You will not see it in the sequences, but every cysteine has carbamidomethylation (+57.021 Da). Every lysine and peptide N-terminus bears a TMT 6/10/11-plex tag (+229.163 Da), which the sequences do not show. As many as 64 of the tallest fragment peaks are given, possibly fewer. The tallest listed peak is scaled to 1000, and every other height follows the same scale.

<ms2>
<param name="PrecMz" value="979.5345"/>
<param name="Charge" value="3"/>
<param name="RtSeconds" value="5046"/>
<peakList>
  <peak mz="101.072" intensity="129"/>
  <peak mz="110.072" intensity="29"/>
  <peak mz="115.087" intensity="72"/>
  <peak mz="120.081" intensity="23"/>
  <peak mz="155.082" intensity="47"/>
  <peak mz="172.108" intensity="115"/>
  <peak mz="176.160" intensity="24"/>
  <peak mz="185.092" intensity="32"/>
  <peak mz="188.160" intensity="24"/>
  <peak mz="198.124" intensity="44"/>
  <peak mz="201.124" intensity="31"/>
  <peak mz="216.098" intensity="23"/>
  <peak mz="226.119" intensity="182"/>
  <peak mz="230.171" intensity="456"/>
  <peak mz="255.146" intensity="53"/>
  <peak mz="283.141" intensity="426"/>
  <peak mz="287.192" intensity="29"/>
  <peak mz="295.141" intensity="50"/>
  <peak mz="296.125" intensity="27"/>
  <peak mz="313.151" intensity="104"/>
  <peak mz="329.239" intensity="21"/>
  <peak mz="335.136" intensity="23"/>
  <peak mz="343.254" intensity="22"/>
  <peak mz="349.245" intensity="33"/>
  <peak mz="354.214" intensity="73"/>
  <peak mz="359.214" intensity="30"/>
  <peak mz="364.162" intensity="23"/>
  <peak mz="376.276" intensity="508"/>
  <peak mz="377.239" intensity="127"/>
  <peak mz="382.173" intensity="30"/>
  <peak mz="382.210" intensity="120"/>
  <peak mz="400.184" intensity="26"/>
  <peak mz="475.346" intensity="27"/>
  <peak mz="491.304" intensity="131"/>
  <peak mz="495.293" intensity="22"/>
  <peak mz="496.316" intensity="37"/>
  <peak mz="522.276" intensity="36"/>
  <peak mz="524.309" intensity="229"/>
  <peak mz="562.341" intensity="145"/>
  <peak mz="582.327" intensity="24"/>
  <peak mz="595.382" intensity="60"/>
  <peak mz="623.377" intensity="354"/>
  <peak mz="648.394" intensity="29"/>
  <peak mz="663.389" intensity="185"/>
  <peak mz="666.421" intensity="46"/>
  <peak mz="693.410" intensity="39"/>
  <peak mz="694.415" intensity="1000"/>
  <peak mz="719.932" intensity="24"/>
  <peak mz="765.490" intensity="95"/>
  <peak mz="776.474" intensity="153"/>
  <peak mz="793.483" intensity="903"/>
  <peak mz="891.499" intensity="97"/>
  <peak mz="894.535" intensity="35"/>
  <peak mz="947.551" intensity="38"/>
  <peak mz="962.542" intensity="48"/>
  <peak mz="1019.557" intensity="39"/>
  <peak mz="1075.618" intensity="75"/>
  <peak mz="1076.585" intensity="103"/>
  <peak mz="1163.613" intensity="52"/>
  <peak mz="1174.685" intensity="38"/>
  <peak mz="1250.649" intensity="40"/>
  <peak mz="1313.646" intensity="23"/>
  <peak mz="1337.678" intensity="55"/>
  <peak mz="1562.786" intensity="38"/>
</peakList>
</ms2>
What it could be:
#1 FFVAVPGQVISPQSSSGGADLTADK | 0.99
Matched intensity: 89%
Cleavages seen: 21 of 24
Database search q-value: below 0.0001
Source protein: C-Jun-amino-terminal kinase-interacting protein 4 (Spag9, Q58A65)
Position in protein: 1228-1252
Order not fixed by the main ion series: P6-G7, I10-S11, P12-Q13
Annotation: 101.072: Imm-Q, 120.081: Imm-F, 155.082: PG internal, 185.092: SP internal, 198.124: PQ-CO internal, 201.124: IS internal, 216.098: QS internal, 226.119: PQ internal, 230.171: intact tag, 283.141: PGQ internal, 295.141: SPQ-H2O internal, 313.151: SPQ internal, 349.245: a1, 376.276: y1, 377.239: b1, 382.210: VPGQ internal, 400.184: SPQS internal, 491.304: y2, 495.293: PGQVI internal, 496.316: a2, 524.309: b2, 562.341: y3, 582.327: PGQVIS internal, 595.382: a3, 623.377: b3, 663.389: y4, 666.421: a4, 694.415: b4, 765.490: a5, 776.474: y5, 793.483: b5, 891.499: y6, 947.551: b7, 962.542: y7, 1019.557: y8, 1075.618: b8, 1076.585: y9, 1163.613: y10, 1174.685: b9, 1250.649: y11, 1337.678: y12, 1562.786: y14

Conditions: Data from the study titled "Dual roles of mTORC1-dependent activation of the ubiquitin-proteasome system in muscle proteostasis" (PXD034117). Sampled organism(s): Mus musculus. Sample details: material: skeletal muscle. Digestion was done with trypsin. Acquisition was done on Q Exactive HF.